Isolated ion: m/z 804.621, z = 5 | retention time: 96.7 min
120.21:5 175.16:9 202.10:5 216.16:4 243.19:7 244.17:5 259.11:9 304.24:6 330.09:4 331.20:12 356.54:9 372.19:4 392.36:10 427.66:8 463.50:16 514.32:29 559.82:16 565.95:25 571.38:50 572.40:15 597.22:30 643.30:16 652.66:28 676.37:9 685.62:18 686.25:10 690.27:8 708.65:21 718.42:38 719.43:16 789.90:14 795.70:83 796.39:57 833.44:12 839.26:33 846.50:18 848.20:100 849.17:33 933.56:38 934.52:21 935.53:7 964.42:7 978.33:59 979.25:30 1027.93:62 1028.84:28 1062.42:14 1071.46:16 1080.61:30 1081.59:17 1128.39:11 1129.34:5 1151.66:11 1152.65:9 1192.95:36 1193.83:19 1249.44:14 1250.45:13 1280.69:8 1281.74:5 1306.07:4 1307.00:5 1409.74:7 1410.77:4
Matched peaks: 120.21 (F immonium), 175.16 (y1), 202.10 (b3++), 304.24 (y2), 392.36 (b7++), 463.50 (b9++), 514.32 (y4), 571.38 (y5), 572.40 (y5 13C), 652.66 (b18+++), 685.62 (b19+++), 718.42 (y6), 719.43 (y6 13C), 795.70 (b22+++), 833.44 (b23+++), 846.50 (y7), 848.20 (b16++), 933.56 (y8), 934.52 (y8 13C), 978.33 (b18++), 1027.93 (b19++), 1071.46 (b20++), 1080.61 (y9), 1081.59 (y9 13C), 1128.39 (b21++), 1151.66 (y10), 1152.65 (y10 13C), 1192.95 (b22++), 1249.44 (b23++), 1280.69 (y11), 1281.74 (y11 13C), 1306.07 (b24++), 1409.74 (y12), 1410.77 (y12 13C)
First choice: VRFATHAAALSVRNLSPYVSNELLEEAFSQFGPIER
Match confidence: confident
Modifications: none; Protein: Splicing factor, proline- and glutamine-rich (SFPQ, P23246); Protein positions: 364-399; Taxon: Homo sapiens; Observed mass: 4018.069 Da; Stretches of unproven order: V1-F3, A4-A7, L10-S16, P17-Y18, P33-I34

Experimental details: Sample from Homo sapiens. Conditions of this sample: strain: HEK293T; material: cells; extract: GFP-Trap immunoprecipitate, on-bead tryptic digest. enzyme=trypsin. The measurements used Orbitrap Fusion as the mass spectrometer and HCD for fragmentation. Low-resolution MS/MS; allow 0.5 m/z on fragment masses.